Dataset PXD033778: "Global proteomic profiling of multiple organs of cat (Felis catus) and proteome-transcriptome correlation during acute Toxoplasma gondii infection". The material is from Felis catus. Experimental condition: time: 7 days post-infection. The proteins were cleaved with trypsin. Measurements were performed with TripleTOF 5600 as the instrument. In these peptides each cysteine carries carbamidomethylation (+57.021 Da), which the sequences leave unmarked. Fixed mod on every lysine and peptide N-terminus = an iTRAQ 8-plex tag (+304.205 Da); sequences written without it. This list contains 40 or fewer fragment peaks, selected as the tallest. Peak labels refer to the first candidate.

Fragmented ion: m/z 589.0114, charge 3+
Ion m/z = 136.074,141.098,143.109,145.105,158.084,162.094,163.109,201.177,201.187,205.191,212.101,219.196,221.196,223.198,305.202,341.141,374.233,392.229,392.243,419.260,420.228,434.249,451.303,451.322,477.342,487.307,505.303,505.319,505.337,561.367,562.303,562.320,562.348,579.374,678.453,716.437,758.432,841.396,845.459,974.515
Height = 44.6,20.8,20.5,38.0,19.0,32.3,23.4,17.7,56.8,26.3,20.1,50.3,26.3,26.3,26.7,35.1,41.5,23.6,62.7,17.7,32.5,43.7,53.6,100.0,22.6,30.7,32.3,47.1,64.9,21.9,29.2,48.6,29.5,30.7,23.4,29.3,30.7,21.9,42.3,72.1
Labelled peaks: 451.322: y1 +K; 579.374: y2 +Q; 678.453: y3 +V; 392.243: b1 +S; 505.337: b2 +L; 716.437: b4 +PN; 845.459: b5 +E; 974.515: b6 +E; 561.367: y2-18; 562.348: y2-17; 477.342: a2
Assignment: SLPNEEIVQK, 99%
Modified residues: only the fixed ones
Elemental formula: C64[13C]14H133N19[15N]2O24
Theoretical neutral mass: 1764.0243 Da
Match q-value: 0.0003
Source protein: SON DNA and RNA binding protein (SON, A0ABI7YXJ5)
Protein's organism: Felis catus
Precursor neutral mass: 1764.012 Da
Order not fixed by the main ion series: P3-N4